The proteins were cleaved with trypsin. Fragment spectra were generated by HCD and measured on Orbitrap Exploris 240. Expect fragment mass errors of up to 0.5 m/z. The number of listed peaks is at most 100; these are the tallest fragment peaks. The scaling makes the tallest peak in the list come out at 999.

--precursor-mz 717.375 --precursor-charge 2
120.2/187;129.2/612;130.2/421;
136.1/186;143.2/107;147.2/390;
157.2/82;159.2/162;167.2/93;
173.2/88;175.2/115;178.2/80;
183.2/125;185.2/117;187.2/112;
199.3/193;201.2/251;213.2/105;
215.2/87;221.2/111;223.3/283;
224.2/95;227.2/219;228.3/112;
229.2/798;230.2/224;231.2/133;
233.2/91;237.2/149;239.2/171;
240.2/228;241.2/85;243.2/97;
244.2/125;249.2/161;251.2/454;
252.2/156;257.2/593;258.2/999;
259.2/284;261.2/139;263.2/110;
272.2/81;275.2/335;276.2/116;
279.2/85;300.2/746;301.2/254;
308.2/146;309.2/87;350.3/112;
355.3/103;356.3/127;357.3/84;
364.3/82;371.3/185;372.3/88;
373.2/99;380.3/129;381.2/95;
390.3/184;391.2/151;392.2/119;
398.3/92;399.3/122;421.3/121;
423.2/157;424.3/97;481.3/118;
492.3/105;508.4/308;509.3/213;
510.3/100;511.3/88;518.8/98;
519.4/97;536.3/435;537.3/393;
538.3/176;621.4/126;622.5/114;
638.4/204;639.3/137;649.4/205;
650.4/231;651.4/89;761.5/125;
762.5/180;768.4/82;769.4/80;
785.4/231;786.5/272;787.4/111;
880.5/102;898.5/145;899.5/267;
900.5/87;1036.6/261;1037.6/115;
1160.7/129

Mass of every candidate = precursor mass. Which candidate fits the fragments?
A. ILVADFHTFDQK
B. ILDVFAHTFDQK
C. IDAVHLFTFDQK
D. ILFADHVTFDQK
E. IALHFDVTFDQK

IDAVHLFTFDQK (C). Compare the matched b and y ions: 9 for A, 8 for B, 13 for C, 7 for D and 7 for E.

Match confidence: firm, 99%
Assigned peaks: 258.2 = y2-NH3 | 229.2 = b2 | 300.2 = b3 | 129.2 = y1-H2O | 257.2 = y2-H2O | 536.3 = b5 | 537.3 = y4 | 147.2 = y1 | 275.2 = y2 | 508.4 = a5 | 201.2 = a2 | 785.4 = y6 | 649.4 = b6 | 638.4 = y5 | 120.2 = immonium F | 371.3 = a4 | 390.3 = y3 | 538.3 = y4 M+1 | 898.5 = y7 | 399.3 = b4 | 373.2 = y3-NH3 | 272.2 = a3